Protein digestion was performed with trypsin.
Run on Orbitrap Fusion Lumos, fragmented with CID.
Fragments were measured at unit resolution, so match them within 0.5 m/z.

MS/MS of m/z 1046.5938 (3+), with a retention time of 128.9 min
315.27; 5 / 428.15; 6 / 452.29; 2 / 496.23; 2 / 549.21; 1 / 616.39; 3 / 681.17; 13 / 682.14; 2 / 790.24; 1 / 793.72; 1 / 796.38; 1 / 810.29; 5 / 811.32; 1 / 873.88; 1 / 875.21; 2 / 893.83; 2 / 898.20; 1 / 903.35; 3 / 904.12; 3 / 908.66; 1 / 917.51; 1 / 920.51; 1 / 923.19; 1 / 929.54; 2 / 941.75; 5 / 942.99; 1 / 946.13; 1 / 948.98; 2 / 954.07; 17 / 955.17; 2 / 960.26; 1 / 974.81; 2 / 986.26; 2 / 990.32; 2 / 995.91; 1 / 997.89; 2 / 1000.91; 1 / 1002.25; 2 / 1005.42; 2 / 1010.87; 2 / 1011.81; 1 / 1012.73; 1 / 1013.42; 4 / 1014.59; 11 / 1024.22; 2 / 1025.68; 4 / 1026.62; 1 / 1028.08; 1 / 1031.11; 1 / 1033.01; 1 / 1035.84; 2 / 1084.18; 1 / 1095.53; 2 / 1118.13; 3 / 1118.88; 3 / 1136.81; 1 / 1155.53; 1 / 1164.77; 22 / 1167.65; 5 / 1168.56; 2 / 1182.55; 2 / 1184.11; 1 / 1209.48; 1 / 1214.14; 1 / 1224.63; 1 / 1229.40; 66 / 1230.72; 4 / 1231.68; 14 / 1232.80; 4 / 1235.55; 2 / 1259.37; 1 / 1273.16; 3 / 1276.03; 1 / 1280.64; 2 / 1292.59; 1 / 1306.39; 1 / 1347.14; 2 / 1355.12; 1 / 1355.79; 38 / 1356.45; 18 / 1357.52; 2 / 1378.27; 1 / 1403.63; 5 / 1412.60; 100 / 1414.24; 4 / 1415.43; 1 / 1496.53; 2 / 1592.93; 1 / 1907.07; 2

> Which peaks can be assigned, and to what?
y(3)+ +PAQ = 315.27, y(4)+ +L = 428.15, y(7)+ +PGV = 681.17, y(8)+ +E = 810.29, y(9)+ +K(tmt) = 1167.65, y(10)+ +I = 1280.64, y(16)++ = 954.07, y(17)++ +I = 1010.87, y(19)++ +SQ = 1118.13, b(6)+ = 903.35, b(9)+ +SQI = 1231.68, b(9)++ = 616.39, b(14)++ = 893.83, b(17)++ +AIK(tmt) = 1164.77, b(18)++ +E = 1229.40, b(21)++ +PGV = 1355.79, b(22)++ +L = 1412.60, b(24)++ +PA = 1496.53, y(7)+ M+1 = 682.14, y(8)+ M+1 = 811.32, y(9)+ M+1 = 1168.56, b(9)+ M+1 = 1232.80

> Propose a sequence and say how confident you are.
{"(tmt)-ATFLQISQIPQENSAIK(tmt)EPGVLPAQ": "very high, 99%"}

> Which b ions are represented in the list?
b6, b9, b14, b17, b18, b21, b22 and b24.

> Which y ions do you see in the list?
y3, y4, y7, y8, y9, y10, y16, y17 and y19.